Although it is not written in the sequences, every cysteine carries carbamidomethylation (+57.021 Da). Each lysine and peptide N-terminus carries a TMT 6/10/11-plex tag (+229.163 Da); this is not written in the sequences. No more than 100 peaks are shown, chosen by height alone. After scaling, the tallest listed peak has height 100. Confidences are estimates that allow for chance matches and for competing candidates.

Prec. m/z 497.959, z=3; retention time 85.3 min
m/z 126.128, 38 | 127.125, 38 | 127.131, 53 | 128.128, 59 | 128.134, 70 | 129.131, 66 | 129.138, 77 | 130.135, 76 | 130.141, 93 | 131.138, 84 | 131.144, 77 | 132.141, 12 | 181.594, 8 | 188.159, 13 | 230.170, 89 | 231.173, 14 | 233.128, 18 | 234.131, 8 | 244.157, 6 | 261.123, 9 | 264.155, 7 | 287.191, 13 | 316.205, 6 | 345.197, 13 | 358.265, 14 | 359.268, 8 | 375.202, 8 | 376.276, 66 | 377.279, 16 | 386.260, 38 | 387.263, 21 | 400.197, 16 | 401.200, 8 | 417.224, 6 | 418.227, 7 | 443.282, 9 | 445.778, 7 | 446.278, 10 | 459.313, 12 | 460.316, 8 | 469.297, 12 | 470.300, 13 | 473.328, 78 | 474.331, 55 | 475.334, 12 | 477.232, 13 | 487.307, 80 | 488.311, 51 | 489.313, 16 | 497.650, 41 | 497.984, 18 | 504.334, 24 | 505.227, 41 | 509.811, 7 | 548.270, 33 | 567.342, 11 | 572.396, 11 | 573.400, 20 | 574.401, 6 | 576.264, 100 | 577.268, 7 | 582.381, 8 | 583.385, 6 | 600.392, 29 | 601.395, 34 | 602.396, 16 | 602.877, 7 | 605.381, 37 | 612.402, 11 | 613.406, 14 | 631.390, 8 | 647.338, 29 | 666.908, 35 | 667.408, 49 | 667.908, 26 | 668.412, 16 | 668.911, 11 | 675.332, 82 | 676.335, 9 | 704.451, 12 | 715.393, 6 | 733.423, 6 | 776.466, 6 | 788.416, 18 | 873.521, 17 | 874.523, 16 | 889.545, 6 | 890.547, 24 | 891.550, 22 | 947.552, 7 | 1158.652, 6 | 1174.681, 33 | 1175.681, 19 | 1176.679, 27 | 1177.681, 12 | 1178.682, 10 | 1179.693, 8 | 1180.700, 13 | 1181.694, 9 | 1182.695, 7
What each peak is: y(1) at 376.276; y(2) at 504.334; y(3) at 605.381; y(4) at 704.451; b(1) at 345.197; b(2) at 505.227; b(3) at 576.264; b(4) at 675.332; b(5) at 788.416; y(1)-H2O at 358.265; y(2)-NH3 at 487.307; y(2)-NH3(2+) at 244.157; a(2) at 477.232; a(3) at 548.270; a(4) at 647.338; cleaved tag at 230.170; tag reporter at 126.128; tag reporter at 127.125; tag reporter at 127.131; tag reporter at 128.128; tag reporter at 128.134; tag reporter at 129.131; tag reporter at 129.138; tag reporter at 130.135; tag reporter at 130.141; tag reporter at 131.138; tag reporter at 131.144; tag reporter isotope at 132.141; cleaved tag isotope at 231.173; y(1) isotope at 377.279; y(2)-NH3 isotope at 488.311; y(2)-NH3 2nd isotope at 489.313; b(3) isotope at 577.268; b(4) isotope at 676.335
Possible peptides:
#1 DCAVIVTQK: 99%
Formula: C59[13C]8H116N14[15N]2O19S
Calculated monoisotopic mass: 1490.8532 Da
Cleavages seen: 8 of 8
Order taken from the database: none

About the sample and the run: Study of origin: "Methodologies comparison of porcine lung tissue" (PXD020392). The origin of the sample is Sus scrofa domesticus. Sample details: material: lung tissue; tmt mix: control and hydrogen sulfide inhalation lung samples; fraction: fraction 4. Digestion protease: trypsin. These are HCD spectra acquired on Orbitrap Fusion Lumos.